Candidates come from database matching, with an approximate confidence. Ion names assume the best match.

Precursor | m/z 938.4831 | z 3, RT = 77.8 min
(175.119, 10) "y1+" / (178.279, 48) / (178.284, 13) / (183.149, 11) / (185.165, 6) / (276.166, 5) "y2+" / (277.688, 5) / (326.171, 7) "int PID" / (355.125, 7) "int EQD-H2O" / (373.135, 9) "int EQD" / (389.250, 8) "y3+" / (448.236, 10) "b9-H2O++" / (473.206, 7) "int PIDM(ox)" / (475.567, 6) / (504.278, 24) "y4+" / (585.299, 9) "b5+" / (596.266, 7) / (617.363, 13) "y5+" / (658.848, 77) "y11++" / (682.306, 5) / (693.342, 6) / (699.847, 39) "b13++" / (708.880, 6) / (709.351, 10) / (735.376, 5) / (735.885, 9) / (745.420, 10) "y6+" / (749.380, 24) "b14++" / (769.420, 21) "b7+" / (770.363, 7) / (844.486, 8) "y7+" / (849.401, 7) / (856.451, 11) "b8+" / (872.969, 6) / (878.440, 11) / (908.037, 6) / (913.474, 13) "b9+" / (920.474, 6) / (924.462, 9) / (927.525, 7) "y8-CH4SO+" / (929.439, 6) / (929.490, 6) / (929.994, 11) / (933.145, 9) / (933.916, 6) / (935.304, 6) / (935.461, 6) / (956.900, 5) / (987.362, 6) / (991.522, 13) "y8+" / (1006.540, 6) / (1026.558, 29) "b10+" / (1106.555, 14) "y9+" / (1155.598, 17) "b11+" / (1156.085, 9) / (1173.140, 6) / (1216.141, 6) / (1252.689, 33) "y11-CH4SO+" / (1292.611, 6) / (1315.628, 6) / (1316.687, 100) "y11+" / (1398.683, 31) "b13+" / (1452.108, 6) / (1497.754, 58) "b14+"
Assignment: RAIEDALSGIEQDVPIDM(ox)VQIDLTR
Confidence: very strong, 99%
Modifications: oxidation on M18 | Elemental formula: C119H201N33O43S | Mass error: -0.1 ppm | Intensity explained: 67% | Bond coverage: 17 of 24 | Species: Bacillus subtilis | Measured neutral mass: 2812.427 Da | Order not shown by the fragments: R1-D5, A6-L7, Q12-D13, P15-I16

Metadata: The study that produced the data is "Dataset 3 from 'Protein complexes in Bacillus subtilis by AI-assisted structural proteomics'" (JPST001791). Organism(s): Bacillus subtilis subsp. subtilis str. 168. The sample: strain: 168; material: cells, soluble proteome; treatment: in-cell crosslinking with DSSO; extract: crosslinked peptides enriched by cation exchange and size exclusion chromatography. Peptides were produced with trypsin as the protease. The instrument in this experiment was Orbitrap Fusion Lumos.